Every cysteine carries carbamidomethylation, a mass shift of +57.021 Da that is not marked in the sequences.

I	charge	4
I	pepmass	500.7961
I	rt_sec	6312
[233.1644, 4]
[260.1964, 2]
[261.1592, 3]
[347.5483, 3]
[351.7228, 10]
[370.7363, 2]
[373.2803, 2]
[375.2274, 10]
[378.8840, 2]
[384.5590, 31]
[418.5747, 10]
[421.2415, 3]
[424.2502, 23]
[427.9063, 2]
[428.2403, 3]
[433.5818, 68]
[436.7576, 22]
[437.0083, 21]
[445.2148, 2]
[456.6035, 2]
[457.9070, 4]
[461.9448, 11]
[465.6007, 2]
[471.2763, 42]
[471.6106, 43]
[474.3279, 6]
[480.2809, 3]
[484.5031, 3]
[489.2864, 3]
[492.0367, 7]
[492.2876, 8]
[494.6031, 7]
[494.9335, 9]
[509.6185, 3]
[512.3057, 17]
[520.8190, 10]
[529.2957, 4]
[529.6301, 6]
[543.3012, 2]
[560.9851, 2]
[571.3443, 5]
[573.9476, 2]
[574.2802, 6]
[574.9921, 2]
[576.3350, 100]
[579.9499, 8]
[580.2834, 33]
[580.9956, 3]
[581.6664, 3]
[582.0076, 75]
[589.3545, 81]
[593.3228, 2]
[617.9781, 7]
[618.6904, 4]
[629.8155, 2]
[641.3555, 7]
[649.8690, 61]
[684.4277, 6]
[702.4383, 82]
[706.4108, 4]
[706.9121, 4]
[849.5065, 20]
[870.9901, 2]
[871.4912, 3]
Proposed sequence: LLGRRPTTQQFIDTIIK (99%)
Mods: none | Chemical formula: C90H154N26O25 | Monoisotopic mass: 1999.1578 Da | Precursor error: -1.3 ppm | Intensity explained: 66% | Neutral mass: 1999.155 Da
What each peak is:
mz,ion
233.16,int. FI-CO
260.20,y2+
261.16,int. FI
351.72,y6++
373.28,y3+
384.56,b10+++
433.58,b11+++
471.28,b12+++
471.61,b12+++ 13C
474.33,y4+
480.28,y8-H2O++
489.29,y8++
509.62,b13+++
512.31,b9++
543.30,b14+++
571.34,y5-H2O+
576.34,b10++
581.00,b15+++
589.35,y5+
618.69,b16+++
641.36,b11-NH3++
649.87,b11++
684.43,y6-H2O+
702.44,y6+
706.41,b12++
706.91,b12++ 13C
849.51,y7+
870.99,b15++
871.49,b15++ 13C

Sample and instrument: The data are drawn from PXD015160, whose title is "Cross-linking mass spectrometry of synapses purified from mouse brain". Material from Mus musculus was analysed. Experimental condition: material: hippocampal synaptosomes; treatment: DSSO cross-linking. Enzymatic digestion was performed using trypsin. Fragmentation by CID; spectra measured on LTQ Orbitrap.